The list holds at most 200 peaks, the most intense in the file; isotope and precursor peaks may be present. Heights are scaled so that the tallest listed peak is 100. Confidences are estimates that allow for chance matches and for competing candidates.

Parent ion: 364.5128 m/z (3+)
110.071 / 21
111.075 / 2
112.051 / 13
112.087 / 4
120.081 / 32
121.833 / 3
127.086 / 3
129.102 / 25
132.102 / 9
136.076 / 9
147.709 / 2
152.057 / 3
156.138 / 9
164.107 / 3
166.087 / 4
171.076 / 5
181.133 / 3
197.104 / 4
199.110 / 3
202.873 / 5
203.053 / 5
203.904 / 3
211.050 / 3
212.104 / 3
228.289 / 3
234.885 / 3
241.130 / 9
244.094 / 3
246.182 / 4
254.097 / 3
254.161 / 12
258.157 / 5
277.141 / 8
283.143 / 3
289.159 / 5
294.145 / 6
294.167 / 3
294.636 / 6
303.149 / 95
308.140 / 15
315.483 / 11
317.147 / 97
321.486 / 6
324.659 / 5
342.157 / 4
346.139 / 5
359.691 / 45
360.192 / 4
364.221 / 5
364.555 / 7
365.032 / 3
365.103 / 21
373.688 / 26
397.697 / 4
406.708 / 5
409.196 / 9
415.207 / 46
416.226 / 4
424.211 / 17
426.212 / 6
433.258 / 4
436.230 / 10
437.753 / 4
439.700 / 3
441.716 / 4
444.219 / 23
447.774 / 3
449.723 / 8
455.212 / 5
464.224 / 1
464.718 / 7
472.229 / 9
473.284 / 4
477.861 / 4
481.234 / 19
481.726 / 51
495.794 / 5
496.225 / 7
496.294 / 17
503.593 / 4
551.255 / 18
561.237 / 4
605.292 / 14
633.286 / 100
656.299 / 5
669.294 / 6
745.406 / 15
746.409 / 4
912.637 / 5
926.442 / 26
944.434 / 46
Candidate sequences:
- TREGPDRNF: probable, 90%
PTMs: none | Formula: C45H70N16O16 | Precursor mass error: +0.9 ppm | Source protein: OTU domain-containing protein 1 (OTUD1, Q5VV17) | Location: 185-193 | Species: Homo sapiens | Observed mass: 1090.517 Da
Annotation: R-NH3 immonium 112.087; F immonium 120.081; y1 166.087; b2-NH3 241.130; b2 258.157; y5 2+ 324.659; b7-H2O 2+ 397.697; b7 2+ 406.708; a4 416.226; b4-H2O 426.212; y3 436.230; b4 444.219; b8-NH3 2+ 455.212; y4 551.255; b6 656.299; b8 926.442

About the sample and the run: The sample was taken from Homo sapiens. Sample details: material: primary tumor tissue (colon); clinical group: colorectal adenocarcinoma; extract: HLA class I peptides (W6/32 immunoprecipitation). Measurement was carried out with no protease digestion. Instrument = Orbitrap Ascend.